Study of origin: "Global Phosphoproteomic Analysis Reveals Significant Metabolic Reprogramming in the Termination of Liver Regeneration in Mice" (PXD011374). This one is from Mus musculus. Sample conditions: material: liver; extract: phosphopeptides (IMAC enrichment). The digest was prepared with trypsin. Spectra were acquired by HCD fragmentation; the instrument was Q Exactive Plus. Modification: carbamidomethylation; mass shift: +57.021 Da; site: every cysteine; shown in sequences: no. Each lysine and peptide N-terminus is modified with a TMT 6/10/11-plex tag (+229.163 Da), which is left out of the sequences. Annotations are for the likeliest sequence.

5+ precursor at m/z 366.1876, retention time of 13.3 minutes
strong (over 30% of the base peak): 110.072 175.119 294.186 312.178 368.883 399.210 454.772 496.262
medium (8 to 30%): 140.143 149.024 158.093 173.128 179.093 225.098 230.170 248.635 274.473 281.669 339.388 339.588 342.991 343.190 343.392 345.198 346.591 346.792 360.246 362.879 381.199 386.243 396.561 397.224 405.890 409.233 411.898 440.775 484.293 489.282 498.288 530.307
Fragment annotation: Imm-H 110.072, y1+ 175.119, b4-H3PO4++ 454.772, y2+ 312.178, y4+ 496.262, y3+ 399.210, cleaved tag 230.170, y4++ 248.635, b5-H3PO4++ 498.288, b3-H3PO4++ 386.243, internal HS 225.098, precursor-H3PO4^5 13C 346.792, precursor-H3PO4^5 346.591, b1+ 345.198, y3-H2O+ 381.199, y1-NH3+ 158.093, y7+++ 274.473
Proposed sequence: DKS[+79.9663]HSHTPSHR (85%); or DKSHS[+79.9663]HTPSHR (10%); or DKSHSHT[+79.9663]PSHR (5%)
Molecular formula: C68[13C]8H122N23[15N]2O25P
Theoretical neutral mass: 1825.8990 Da
Error: +1.4 ppm
Cleavages seen: 6 of 10
Source protein: Serine/arginine repetitive matrix protein 2 (Srrm2, Q8BTI8)
Position in protein: 468-478
Taxon: Mus musculus
Stretches of unproven order: K2-H4, S5-T7